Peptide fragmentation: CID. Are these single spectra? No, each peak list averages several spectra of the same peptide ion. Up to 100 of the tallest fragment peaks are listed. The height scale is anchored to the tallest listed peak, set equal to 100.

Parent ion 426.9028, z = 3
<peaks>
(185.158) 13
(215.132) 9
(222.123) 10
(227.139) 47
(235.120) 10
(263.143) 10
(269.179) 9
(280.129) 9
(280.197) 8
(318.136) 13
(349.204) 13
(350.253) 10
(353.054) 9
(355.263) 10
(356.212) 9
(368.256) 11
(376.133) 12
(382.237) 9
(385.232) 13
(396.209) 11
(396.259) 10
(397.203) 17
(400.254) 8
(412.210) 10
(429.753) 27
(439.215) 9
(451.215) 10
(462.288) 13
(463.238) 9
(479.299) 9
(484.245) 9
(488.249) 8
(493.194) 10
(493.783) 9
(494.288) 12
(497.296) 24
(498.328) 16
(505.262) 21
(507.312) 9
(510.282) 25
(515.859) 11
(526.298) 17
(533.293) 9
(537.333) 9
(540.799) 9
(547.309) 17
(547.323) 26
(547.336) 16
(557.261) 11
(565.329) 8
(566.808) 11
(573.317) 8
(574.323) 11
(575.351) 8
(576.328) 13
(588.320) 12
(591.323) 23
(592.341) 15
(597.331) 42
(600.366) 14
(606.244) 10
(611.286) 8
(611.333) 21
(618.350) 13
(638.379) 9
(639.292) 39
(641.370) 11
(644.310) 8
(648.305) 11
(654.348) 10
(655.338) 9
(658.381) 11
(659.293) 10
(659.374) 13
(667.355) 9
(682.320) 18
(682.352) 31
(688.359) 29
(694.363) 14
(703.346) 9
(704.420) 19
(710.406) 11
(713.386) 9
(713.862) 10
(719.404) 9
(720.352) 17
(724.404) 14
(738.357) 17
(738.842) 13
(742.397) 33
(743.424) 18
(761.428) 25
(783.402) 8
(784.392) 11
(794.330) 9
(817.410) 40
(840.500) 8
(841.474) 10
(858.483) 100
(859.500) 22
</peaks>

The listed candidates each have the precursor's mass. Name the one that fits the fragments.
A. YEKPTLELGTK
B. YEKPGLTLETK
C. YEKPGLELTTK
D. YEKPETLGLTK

Option: C; peptide: YEKPGLELTTK. Matches (b and y ions) = 6 for A, 8 for B, 11 for C and 5 for D.

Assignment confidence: 0.99
Labelled peaks: 858.483 y8 | 817.410 b7 | 688.359 b6 | 429.753 y8²⁺ | 510.282 internal PGLEL | 761.428 y7 | 591.323 y5 | 859.500 y8 isotope | 611.333 internal PGLELT | 704.420 y6 | 743.424 y7-H2O | 397.203 internal PGLE | 462.288 y4 | 349.204 y3 | 574.323 y5-NH3 | 557.261 b5-H2O | 566.808 b10²⁺ | 396.259 internal KPGL | 412.210 internal EKPG | 841.474 y8-NH3 | 493.783 y9²⁺ | 356.212 internal LEL | 840.500 y8-H2O | 573.317 y5-H2O